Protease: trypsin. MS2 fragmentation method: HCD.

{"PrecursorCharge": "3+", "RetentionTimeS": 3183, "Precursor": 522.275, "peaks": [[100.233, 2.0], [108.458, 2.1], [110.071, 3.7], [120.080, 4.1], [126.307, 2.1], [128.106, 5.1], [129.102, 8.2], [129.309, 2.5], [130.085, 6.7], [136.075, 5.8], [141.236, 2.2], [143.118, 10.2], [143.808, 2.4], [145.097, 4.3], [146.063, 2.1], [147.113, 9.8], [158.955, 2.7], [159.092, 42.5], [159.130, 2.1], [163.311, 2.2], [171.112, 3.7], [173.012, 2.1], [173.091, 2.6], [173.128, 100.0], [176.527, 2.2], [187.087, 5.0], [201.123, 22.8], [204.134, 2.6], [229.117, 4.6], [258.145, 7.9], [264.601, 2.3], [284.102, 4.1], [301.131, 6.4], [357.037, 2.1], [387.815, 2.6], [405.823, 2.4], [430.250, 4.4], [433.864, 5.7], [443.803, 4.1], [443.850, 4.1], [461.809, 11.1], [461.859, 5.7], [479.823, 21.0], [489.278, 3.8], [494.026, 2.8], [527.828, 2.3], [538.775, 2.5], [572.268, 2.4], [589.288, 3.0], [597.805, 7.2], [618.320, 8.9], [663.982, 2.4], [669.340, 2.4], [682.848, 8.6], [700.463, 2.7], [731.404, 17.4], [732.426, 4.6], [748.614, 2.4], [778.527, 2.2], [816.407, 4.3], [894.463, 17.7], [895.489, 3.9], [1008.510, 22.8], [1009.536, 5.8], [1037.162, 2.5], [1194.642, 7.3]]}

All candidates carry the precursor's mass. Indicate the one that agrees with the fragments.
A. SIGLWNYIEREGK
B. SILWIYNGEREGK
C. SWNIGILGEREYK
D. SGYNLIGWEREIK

A, SIGLWNYIEREGK.

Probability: 99%
What each peak is: 129.102 y1-H2O; 130.085 y1-NH3; 136.075 immonium Y; 143.118 internal IG-CO; 147.113 y1; 159.092 immonium W; 171.112 internal IG; 173.128 a2; 201.123 b2; 204.134 y2; 258.145 b3; 301.131 internal WN; 489.278 y4; 589.288 y9-NH3^2; 618.320 y5; 682.848 y11^2; 731.404 y6; 816.407 b7-H2O; 894.463 y7; 1008.510 y8